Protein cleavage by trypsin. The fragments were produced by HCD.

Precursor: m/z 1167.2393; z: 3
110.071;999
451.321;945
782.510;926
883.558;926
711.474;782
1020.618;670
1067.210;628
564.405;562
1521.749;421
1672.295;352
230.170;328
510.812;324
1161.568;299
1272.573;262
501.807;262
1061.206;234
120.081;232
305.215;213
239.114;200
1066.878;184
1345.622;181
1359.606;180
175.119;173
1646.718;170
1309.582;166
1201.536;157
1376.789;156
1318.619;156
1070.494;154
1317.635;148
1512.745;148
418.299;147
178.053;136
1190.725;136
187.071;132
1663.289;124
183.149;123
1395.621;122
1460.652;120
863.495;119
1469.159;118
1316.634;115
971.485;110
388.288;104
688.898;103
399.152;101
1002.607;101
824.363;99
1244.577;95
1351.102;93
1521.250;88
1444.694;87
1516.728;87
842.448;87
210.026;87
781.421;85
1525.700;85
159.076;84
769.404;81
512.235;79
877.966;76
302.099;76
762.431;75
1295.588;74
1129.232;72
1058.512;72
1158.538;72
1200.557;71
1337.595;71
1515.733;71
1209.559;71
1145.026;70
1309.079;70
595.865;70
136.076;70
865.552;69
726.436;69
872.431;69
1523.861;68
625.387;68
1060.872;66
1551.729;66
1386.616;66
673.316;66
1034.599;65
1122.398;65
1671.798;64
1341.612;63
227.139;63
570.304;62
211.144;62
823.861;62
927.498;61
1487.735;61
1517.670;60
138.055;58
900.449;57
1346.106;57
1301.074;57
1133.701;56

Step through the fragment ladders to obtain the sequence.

From precursor m/z 1167.2393 and charge 3+, the neutral mass comes to 3498.696 Da.

y series (read from the C-terminus; start 19.018, water plus a proton):
y1 451.321: +432.303 = K(+304.21)
y2 564.405: +113.084 = L/I
y3 711.474: +147.069 = F
y4 782.510: +71.036 = A
y5 883.558: +101.048 = T
y6 1020.618: +137.060 = H
y7 1133.701: +113.083 = L/I
y8 1190.725: +57.024 = G
y(n) 1376.789: +186.064 = possibly W, or A + D, or E + G
y(n) 1523.861: +147.072 = F
From the final y ion to the whole peptide (MH+): 1975.84 = a gap (residues unknown)

b ladder (N-terminus first), start = proton (1.007):
b(n) 187.071: +186.064 = possibly W, or A + D, or E + G
b(n) 302.099: +115.028 = D
b(n) 399.152: +97.053 = P
b(n) 512.235: +113.083 = L/I
b(n) 781.421: +269.186 = possibly L/I + R
b(n) 1070.494: +289.073 = possibly C(+57.02) + E
b(n) 1201.536: +131.042 = M
b(n) 1272.573: +71.037 = A
b(n) 1359.606: +87.033 = S
b(n) 1460.652: +101.046 = T
b(n) 1517.670: +57.018 = G
b(n) 1646.718: +129.048 = E

Joining the ladders at b 1646.718 and y 1523.861: 330.13 = a gap (residues unknown)

That gives [gap 186.064]DPL[gap 269.186][gap 289.073]MASTGE[gap 330.13]F[gap 186.064]GLHTAFLK(tmtpro); these steps do not settle the rest. L stands for leucine or isoleucine, which have the same mass.

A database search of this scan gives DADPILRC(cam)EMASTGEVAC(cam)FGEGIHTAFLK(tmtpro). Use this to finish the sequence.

186.064 = DA (calculated 186.064)
269.186 = LR (calculated 269.185)
289.073 = C(cam)E (calculated 289.073)
330.13 = VAC(cam) (calculated 330.136)
186.064 = GE (calculated 186.064)
Its calculated mass is 3498.691 Da, and the precursor gives 3498.696.

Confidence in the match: 0.99
Assignments:
| m/z | ion |
|---|---|
| 110.07 | H immonium |
| 120.08 | F immonium |
| 159.08 | a2 |
| 183.15 | internal PI-28 |
| 187.07 | b2 |
| 211.14 | internal PI |
| 239.11 | internal HT |
| 302.10 | b3 |
| 305.22 | cleaved tag |
| 399.15 | b4 |
| 451.32 | y1 |
| 501.81 | y6-18(2+) |
| 510.81 | y6(2+) |
| 512.24 | b5 |
| 564.41 | y2 |
| 595.87 | y8(2+) |
| 688.90 | y10(2+) |
| 711.47 | y3 |
| 762.43 | y11(2+) |
| 769.40 | internal PILRC(cam)E |
| 781.42 | b7 |
| 782.51 | y4 |
| 823.86 | b15(2+) |
| 824.36 | b15(2+)+i |
| 842.45 | y12(2+) |
| 865.55 | y5-18 |
| 877.97 | y13(2+) |
| 883.56 | y5 |
| 927.50 | y14(2+) |
| 1002.61 | y6-18 |
| 1020.62 | y6 |
| 1066.88 | y26(3+) |
| 1067.21 | y26(3+)+i |
| 1070.49 | b9 |
| 1133.70 | y7 |
| 1161.57 | prec-17(3+) |
| 1190.73 | y8 |
| 1201.54 | b10 |
| 1244.58 | a11 |
| 1272.57 | b11 |
| 1309.08 | b24(2+) |
| 1309.58 | b24(2+)+i |
| 1351.10 | b25-17(2+) |
| 1359.61 | b12 |
| 1376.79 | y10 |
| 1386.62 | b26-17(2+) |
| 1460.65 | b13 |
| 1517.67 | b14 |
| 1523.86 | y11 |
| 1646.72 | b15 |